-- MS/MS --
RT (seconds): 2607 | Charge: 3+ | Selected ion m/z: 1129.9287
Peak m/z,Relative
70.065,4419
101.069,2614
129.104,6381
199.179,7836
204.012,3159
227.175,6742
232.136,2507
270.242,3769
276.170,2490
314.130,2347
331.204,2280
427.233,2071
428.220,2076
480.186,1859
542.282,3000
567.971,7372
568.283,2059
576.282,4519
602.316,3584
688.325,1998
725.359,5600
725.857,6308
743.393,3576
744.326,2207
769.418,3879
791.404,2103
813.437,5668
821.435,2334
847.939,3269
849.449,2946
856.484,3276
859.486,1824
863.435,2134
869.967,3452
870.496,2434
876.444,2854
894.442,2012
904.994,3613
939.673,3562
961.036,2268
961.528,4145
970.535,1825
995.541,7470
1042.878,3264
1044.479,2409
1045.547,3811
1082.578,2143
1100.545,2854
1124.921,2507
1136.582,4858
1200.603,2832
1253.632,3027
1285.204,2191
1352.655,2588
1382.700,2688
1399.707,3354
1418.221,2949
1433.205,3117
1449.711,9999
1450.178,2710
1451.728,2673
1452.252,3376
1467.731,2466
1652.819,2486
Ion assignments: {"y2 +GR": 232.14, "y3 +V": 331.20, "y5 +MN": 576.28, "y8 +NSV": 876.44, "y10 +LF": 1136.58, "y12 +TD": 1352.66, "y13 +P": 1449.71, "y13^2+": 725.36, "y18^2+": 995.54, "y22^2+": 1253.63, "y26^2+": 1467.73, "b2 +LI": 227.18, "b7": 769.42, "b14^2+": 813.44, "b15^2+ +L": 869.97, "y4-NH3": 428.22, "b16-NH3^2+": 904.99, "b17-H2O^2+": 961.04, "b17-NH3^2+": 961.53, "a2": 199.18, "PTD internal": 314.13, "PTDLFN internal": 688.33, "imm. P": 70.07, "imm. Q": 101.07, "y13^2+ isotope": 725.86}
Candidate sequences:
- LIINADELAQMWKVLSLPTDLFNSVMNVGR (0.90)
Modified residues: none; Precursor error: -2.6 ppm; Intensity explained: 48%; Bonds covered: 14 of 29; From protein: Rhophilin associated tail protein 1 (ROPN1, F6VE27); Protein positions: 83-112; Precursor neutral mass: 3386.764 Da

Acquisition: The sample material stems from Equus caballus. Sample conditions: material: spermatozoa; method: reversed-phase UHPLC, positive ESI, Q-TOF, auto MS/MS, label-free. Digestion protease: trypsin. Fragmented using CID.